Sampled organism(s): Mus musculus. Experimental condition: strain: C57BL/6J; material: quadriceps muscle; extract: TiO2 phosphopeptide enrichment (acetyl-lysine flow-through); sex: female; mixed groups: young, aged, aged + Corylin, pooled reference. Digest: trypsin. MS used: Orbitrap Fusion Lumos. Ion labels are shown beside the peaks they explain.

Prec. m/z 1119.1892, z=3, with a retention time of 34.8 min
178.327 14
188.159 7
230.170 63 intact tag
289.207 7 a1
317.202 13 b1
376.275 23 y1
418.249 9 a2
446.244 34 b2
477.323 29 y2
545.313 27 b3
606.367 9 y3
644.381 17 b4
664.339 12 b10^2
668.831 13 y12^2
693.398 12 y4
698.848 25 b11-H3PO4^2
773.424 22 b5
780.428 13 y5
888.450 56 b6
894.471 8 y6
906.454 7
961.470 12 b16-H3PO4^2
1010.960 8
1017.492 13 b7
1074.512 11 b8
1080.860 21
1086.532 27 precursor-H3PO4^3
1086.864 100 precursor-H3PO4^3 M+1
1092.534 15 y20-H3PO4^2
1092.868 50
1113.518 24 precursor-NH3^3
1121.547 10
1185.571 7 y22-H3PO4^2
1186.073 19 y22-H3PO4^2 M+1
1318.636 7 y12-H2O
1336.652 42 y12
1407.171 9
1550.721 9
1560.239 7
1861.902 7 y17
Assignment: [TMT6plex]-SEVVEDEGPRS[Phospho]PVAEEPGGSGSNSSETK[TMT6plex]
Match confidence: confident
Could also be: n/a
Molecular formula: C129[13C]8H222N35[15N]2O58P
Theoretical neutral mass: 3354.5506 Da
Precursor error: -1.4 ppm
Share of listed intensity explained: 83%
Neutral mass: 3354.546 Da